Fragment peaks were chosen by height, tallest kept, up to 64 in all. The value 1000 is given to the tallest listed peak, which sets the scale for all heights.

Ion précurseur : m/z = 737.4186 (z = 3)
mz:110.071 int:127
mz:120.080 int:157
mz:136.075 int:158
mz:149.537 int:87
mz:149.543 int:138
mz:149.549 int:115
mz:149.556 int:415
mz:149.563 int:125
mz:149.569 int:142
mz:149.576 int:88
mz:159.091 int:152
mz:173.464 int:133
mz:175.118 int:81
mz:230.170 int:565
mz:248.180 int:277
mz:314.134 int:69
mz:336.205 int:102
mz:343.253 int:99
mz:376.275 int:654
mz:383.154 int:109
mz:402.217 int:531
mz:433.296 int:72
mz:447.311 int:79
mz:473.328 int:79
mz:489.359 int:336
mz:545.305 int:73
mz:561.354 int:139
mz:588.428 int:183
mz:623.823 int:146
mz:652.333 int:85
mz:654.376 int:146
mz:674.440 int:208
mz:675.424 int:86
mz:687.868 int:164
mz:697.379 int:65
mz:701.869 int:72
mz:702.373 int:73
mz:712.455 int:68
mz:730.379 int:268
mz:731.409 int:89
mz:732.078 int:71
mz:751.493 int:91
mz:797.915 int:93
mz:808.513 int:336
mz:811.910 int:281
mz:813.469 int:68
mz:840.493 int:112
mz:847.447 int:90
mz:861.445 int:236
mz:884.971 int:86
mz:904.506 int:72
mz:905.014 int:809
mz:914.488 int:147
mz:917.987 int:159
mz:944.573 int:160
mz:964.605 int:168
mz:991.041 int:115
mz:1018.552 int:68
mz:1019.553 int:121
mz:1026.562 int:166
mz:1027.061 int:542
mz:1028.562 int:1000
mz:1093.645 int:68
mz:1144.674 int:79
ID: (+229.16)-GDLRPYWEGVGYVIK(+229.16)
Probability: 99%
Other possibilities: none close
Elemental formula: C99[13C]8H162N22[15N]2O26
Monoisotopic mass: 2209.2301 Da
Explained intensity: 49%
Backbone bonds with an ion: 10 of 14
Protein match: Eliminates the production of nonsense-containing-like protein (CTHT_0062910, G0SE91)
Residues whose order the peaks leave open: G1-D2, L3-R4, P5-W7
Assignments:
mz:110.071 int:127 "none"
mz:120.080 int:157 "none"
mz:136.075 int:158 "immonium Y"
mz:149.537 int:87 "none"
mz:149.543 int:138 "none"
mz:149.549 int:115 "none"
mz:149.556 int:415 "none"
mz:149.563 int:125 "none"
mz:149.569 int:142 "none"
mz:149.576 int:88 "none"
mz:159.091 int:152 "immonium W"
mz:173.464 int:133 "none"
mz:175.118 int:81 "none"
mz:230.170 int:565 "whole tag"
mz:248.180 int:277 "none"
mz:314.134 int:69 "none"
mz:336.205 int:102 "b4^2"
mz:343.253 int:99 "none"
mz:376.275 int:654 "y1"
mz:383.154 int:109 "none"
mz:402.217 int:531 "b2"
mz:433.296 int:72 "none"
mz:447.311 int:79 "none"
mz:473.328 int:79 "none"
mz:489.359 int:336 "y2"
mz:545.305 int:73 "none"
mz:561.354 int:139 "none"
mz:588.428 int:183 "y3"
mz:623.823 int:146 "b8^2"
mz:652.333 int:85 "b9^2"
mz:654.376 int:146 "b4-NH3"
mz:674.440 int:208 "none"
mz:675.424 int:86 "none"
mz:687.868 int:164 "none"
mz:697.379 int:65 "none"
mz:701.869 int:72 "b10^2"
mz:702.373 int:73 "b10^2 isotope"
mz:712.455 int:68 "none"
mz:730.379 int:268 "b11^2"
mz:731.409 int:89 "parent-H2O^3"
mz:732.078 int:71 "none"
mz:751.493 int:91 "y4"
mz:797.915 int:93 "none"
mz:808.513 int:336 "y5"
mz:811.910 int:281 "b12^2"
mz:813.469 int:68 "none"
mz:840.493 int:112 "none"
mz:847.447 int:90 "none"
mz:861.445 int:236 "b13^2"
mz:884.971 int:86 "none"
mz:904.506 int:72 "none"
mz:905.014 int:809 "y13^2"
mz:914.488 int:147 "b6-NH3"
mz:917.987 int:159 "b14^2"
mz:944.573 int:160 "none"
mz:964.605 int:168 "y7"
mz:991.041 int:115 "none"
mz:1018.552 int:68 "none"
mz:1019.553 int:121 "none"
mz:1026.562 int:166 "none"
mz:1027.061 int:542 "none"
mz:1028.562 int:1000 "none"
mz:1093.645 int:68 "y8"
mz:1144.674 int:79 "none"

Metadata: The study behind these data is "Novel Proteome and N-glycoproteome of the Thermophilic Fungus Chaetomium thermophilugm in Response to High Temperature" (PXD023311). Sample from Thermochaetoides thermophila. Experimental condition: strain: CGMCC 3.17990; material: mycelium; medium: CCM medium; time: 3 days growth; temperature: 30, 50 and 55 °C mixed in one TMT set; fraction: 18. Proteins were subjected to digestion with trypsin. Instrument: Q Exactive Plus (fragmentation by HCD).